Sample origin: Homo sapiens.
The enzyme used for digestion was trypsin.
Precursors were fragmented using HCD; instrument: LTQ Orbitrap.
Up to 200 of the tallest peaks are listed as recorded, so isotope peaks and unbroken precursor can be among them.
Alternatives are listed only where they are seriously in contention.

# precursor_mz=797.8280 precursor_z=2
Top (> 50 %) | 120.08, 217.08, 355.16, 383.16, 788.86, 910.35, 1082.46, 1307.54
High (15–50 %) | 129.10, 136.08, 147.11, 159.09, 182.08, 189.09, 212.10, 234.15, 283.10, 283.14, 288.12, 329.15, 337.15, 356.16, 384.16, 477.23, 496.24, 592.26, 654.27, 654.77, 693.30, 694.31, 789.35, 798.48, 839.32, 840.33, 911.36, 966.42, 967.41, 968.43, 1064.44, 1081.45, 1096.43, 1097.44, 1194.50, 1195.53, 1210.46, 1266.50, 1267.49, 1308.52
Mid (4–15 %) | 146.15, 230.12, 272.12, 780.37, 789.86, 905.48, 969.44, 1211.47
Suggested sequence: SEAPNWATQDSGFY + a sodium ion in place of a proton (+21.982 Da) (site open) (confidence 0.90)
Taxon: Homo sapiens
Measured neutral mass: 1593.641 Da
Explained peaks: Imm-F at 120.08; Imm-Y at 136.08; Imm-W at 159.09; y1 at 182.08; a2 at 189.09; internal PN at 212.10; b2 at 217.08; internal TQ at 230.12; b3 at 288.12; y2 at 329.15; y7 at 839.32; y7 iso1 at 840.33; y8 at 910.35; y8 iso1 at 911.36; b9-H2O at 967.41; y9 at 1096.43; y9 iso1 at 1097.44; y10 at 1210.46; y10 iso1 at 1211.47; b12 at 1266.50; b12 iso1 at 1267.49; y11 at 1307.54